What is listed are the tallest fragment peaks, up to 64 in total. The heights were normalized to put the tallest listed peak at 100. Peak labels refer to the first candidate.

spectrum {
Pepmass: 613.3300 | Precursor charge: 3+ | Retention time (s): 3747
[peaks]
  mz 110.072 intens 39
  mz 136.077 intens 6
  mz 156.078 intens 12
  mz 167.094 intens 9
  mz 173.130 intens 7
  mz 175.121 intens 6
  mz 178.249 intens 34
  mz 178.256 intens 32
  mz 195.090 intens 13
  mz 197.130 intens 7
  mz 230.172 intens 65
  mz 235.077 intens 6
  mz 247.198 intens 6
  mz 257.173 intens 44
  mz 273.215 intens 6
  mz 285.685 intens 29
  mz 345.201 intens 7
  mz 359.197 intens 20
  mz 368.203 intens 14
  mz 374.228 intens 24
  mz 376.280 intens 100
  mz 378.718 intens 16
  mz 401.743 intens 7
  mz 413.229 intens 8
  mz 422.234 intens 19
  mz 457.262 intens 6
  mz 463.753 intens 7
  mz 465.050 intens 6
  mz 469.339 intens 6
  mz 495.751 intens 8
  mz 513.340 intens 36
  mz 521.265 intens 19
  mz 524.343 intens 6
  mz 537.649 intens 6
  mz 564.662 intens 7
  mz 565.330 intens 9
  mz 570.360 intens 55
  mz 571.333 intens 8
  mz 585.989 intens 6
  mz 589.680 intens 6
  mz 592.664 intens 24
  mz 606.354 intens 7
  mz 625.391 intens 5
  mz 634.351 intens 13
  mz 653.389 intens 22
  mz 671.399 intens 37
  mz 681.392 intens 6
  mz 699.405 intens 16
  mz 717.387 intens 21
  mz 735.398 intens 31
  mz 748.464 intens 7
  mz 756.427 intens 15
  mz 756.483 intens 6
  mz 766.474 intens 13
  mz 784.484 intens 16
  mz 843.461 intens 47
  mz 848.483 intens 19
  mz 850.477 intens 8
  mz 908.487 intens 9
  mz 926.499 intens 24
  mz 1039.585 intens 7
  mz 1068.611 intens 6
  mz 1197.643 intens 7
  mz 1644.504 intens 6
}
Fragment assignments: 376.280 y1 +K(+229.16); 513.340 y2 +H; 257.173 y2++; 570.360 y3 +G; 285.685 y3++; 699.405 y4 +E; 756.427 y5 +G; 378.718 y5++; 843.461 y6 +S; 422.234 y6++; 495.751 y7++ +M(+15.99); 521.265 b2 +(+229.16)-QM(+31.99); 634.351 b3 +L; 735.398 b4 +T; 848.483 b5 +L; 681.392 y4-H2O; 413.229 y6-H2O++; 926.499 y7-CH4SO; 463.753 y7-CH4SO++; 1039.585 y8-CH4SO; 717.387 b4-H2O; 606.354 a3; 167.094 internal-GH-CO; 195.090 internal-GH; 235.077 internal-M(+15.99)S; 110.072 imm(H); 230.172 cleaved tag
Putative peptide: (+229.16)-QM(+31.99)LTLM(+15.99)SGEGHK(+229.16) [high]
Molecular formula: C71[13C]8H134N18[15N]2O25S2
Cleavages seen: 10 of 11
From protein: DNA-directed RNA polymerase subunit beta (rpoB, B8G1V8)
Protein positions: 299-310
Protein's organism: Desulfitobacterium hafniense
Neutral mass: 1836.968 Da

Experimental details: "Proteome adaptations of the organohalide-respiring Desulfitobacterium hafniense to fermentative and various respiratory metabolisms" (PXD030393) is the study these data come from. Source species: Desulfitobacterium hafniense DCB-2. Conditions of this sample: strain: DCB-2; material: cells; extract: OFF-Gel peptide fraction; fraction: 10. For digestion, trypsin was used. For these measurements the instrument was Orbitrap Fusion Lumos and fragmentation was done by HCD.